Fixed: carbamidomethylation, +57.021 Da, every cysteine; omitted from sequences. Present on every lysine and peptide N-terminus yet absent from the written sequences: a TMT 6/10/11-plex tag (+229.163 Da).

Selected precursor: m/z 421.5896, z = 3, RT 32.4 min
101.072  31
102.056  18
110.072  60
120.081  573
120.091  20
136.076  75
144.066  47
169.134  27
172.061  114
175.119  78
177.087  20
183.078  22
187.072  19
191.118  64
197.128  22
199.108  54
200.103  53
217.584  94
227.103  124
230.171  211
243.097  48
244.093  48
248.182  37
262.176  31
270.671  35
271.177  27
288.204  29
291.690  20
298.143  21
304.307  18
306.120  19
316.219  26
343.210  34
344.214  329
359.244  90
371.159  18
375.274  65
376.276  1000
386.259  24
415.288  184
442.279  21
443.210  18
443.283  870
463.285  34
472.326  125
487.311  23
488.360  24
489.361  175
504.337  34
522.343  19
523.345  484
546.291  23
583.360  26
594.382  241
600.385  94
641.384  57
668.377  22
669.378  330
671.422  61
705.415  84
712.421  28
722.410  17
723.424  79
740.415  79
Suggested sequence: NVPEAFK
Certainty: very strong
Runners-up: -
Modified residues: only the fixed ones; Monoisotopic mass: 1261.7436 Da; Matched intensity: 72%; Source protein: WW domain-binding protein 2 (Wbp2, Q8R478); Protein's organism: Rattus norvegicus; Order taken from the database: none
Fragment assignments: 376.276 = y1 +K, 523.345 = y2 +F, 262.176 = y2++, 594.382 = y3 +A, 723.424 = y4 +E, 344.214 = b1 +N, 443.283 = b2 +V, 669.378 = b4 +PE, 740.415 = b5 +A, 705.415 = y4-H2O, 722.410 = b5-H2O, 316.219 = a1, 415.288 = a2, 641.384 = a4, 712.421 = a5, 169.134 = int(VP-CO), 197.128 = int(VP), 199.108 = int(PE-CO), 227.103 = int(PE), 298.143 = int(PEA), 102.056 = immonium E, 120.081 = immonium F, 230.171 = tag ion

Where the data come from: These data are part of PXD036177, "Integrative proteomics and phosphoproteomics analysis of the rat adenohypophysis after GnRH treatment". The sample analysed here came from Rattus norvegicus. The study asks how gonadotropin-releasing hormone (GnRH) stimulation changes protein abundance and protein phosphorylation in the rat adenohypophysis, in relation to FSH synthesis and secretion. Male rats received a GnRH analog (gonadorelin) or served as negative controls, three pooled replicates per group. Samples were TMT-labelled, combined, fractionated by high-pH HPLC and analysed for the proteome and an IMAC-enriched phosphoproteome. Sample conditions: material: adenohypophysis; multiplexed conditions: negative control and GnRH (gonadorelin) treated. Digestion protease: trypsin. Run on Q Exactive HF, fragmented with HCD.